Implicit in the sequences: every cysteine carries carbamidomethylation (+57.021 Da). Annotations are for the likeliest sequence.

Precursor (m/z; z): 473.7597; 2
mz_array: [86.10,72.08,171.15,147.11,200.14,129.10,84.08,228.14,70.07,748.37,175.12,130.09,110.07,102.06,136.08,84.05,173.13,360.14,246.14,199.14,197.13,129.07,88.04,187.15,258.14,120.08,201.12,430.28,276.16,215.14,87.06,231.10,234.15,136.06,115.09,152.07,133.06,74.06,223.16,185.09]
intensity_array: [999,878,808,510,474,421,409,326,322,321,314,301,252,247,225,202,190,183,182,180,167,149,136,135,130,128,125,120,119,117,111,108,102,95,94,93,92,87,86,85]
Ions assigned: y1 +K (147.11), y2 +E (276.16), y6 (748.37), b2 +VV (199.14), y1-H2O (129.10), y1-NH3 (130.09), y2-H2O (258.14), a2 (171.15), int. VT-CO (173.13), int. VT (201.12), int. TE (231.10), int. TEE (360.14), imm V (72.08), imm T (74.06), imm E-H2O (84.05), imm K-NH3 (84.08), imm L/I (86.10), imm E (102.06)
Proposed peptides:
  VVTEEIEK	90%
Chemical formula: C41H71N9O16
Precursor mass error: +3.1 ppm
Share of listed intensity explained: 62%
From protein: Putative ATP-dependent RNA helicase T26G10.1 (T26G10.1, P34580)
Residues: 28-35
Protein's organism: Caenorhabditis elegans
Precursor neutral mass: 945.505 Da

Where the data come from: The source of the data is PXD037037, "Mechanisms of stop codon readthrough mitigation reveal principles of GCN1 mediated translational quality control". Species listed for the study: Caenorhabditis elegans and Homo sapiens. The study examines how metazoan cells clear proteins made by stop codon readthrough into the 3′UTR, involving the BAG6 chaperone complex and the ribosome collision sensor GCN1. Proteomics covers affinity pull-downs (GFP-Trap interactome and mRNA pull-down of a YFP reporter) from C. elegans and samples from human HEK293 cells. Enzyme used for proteolysis: trypsin. For these measurements the instrument was Q Exactive HF and fragmentation was done by HCD.